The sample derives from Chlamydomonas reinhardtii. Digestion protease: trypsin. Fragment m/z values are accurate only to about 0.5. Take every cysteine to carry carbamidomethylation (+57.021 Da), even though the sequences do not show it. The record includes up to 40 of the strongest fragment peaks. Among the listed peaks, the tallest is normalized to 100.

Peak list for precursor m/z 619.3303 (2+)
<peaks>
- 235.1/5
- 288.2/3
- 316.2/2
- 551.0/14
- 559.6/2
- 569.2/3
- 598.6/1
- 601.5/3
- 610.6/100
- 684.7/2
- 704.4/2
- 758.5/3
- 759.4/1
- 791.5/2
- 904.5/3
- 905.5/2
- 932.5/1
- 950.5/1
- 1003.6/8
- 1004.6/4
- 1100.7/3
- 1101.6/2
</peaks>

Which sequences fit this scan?
HPVLSASEELR - near certain, 99%

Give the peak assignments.
288.2	y(2) +LR
791.5	y(7)
904.5	y(8) +L
1003.6	y(9) +V
1100.7	y(10) +P
551.0	y(10)²⁺
235.1	b(2) +HP
950.5	b(9)
932.5	b(9)-H2O
610.6	prec-H2O²⁺
905.5	y(8) iso1
1004.6	y(9) iso1
1101.6	y(10) iso1